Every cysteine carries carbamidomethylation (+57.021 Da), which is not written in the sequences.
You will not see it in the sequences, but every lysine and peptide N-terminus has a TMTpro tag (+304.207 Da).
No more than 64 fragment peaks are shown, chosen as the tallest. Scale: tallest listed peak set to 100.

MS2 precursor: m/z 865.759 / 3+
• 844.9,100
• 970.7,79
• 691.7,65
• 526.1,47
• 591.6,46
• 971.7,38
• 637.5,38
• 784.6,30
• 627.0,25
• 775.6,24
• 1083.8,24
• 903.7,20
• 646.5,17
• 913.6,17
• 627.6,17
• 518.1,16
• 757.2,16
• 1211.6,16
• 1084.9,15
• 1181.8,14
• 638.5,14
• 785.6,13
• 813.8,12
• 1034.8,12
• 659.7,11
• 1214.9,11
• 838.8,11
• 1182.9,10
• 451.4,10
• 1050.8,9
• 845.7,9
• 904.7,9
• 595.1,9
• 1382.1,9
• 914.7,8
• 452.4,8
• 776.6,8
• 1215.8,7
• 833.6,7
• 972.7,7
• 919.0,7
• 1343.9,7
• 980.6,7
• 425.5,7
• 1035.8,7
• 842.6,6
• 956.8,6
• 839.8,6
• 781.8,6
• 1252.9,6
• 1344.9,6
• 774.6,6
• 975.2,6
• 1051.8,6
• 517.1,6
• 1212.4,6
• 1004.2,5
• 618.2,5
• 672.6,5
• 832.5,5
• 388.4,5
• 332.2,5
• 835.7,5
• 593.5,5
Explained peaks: 425.5 is y3, 518.1 is b6^2, 591.6 is b7^2, 627.0 is b8^2, 637.5 is y5, 638.5 is y5 iso1, 646.5 is b3, 672.6 is y11^2, 691.7 is b9^2, 757.2 is b10^2, 775.6 is b4, 776.6 is b4 iso1, 781.8 is y13^2, 784.6 is y6, 785.6 is y6 iso1, 813.8 is b11^2, 903.7 is b5, 904.7 is b5 iso1, 913.6 is y7, 914.7 is y7 iso1, 970.7 is y8, 971.7 is y8 iso1, 1034.8 is b6, 1035.8 is b6 iso1, 1083.8 is y9, 1084.9 is y9 iso1, 1181.8 is b7, 1182.9 is b7 iso1, 1214.9 is y10, 1215.8 is y10 iso1, 1252.9 is b8, 1343.9 is y11, 1344.9 is y11 iso1
Likeliest peptide: DLLEQMM(+15.99)AEMIGEFPDLHR 0.55 / DLLEQM(+15.99)MAEMIGEFPDLHR 0.40
Localization is not certain.
From protein: TraB domain-containing protein (TRABD, Q9H4I3)
Position in protein: 235-253
Observed mass: 2594.255 Da

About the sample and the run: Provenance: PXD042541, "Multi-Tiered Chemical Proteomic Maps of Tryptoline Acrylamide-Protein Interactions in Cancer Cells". Organism: Homo sapiens. Experimental condition: strain: Ramos; material: cells. The protease here was trypsin. Dissociation method: CID. MS2 resolution: low (0.5 m/z tolerance).